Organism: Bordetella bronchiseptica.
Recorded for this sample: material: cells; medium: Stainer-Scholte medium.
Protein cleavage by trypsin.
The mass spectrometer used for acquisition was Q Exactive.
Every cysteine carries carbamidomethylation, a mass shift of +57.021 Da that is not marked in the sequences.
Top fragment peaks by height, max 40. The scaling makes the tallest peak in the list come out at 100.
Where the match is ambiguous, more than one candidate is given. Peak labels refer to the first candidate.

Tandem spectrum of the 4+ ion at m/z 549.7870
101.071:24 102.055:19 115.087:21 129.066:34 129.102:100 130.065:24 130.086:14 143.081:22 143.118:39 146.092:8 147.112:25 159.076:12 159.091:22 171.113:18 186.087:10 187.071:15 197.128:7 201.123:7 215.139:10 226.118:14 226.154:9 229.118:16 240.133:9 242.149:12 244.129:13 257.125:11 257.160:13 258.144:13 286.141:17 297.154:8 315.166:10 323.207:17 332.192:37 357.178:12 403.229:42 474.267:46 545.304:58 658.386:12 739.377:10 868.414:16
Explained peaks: 147.112: y1; 332.192: y3; 403.229: y4; 474.267: y5; 545.304: y6; 658.386: y7; 129.066: b2; 242.149: b3; 357.178: b4; 129.102: y1-18; 130.086: y1-17; 257.160: y2-18; 258.144: y2-17; 315.166: y3-17; 101.071: a2; 115.087: internal AA-28; 143.081: internal AA; 143.118: internal GL-28; 159.076: internal DA-28; 171.113: internal GL; 186.087: internal GQ; 187.071: internal DA; 201.123: internal LD-28; 226.154: internal KP; 229.118: internal LD; 244.129: internal DK; 257.125: internal AGQ; 286.141: internal GLD; 323.207: internal KPP; 739.377: internal PPKTWE; 102.055: imm E; 159.091: imm W
Best match: AGLDADKPPKTWEELAAAGQK
Probability: 90%
PTMs: none | Monoisotopic mass: 2195.1222 Da | Bonds covered: 9 of 20 | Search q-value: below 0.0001 | Source protein: sn-glycerol-3-phosphate-binding periplasmic protein UgpB (L490_2727, A0ABR4RK66) | Residues: 159-179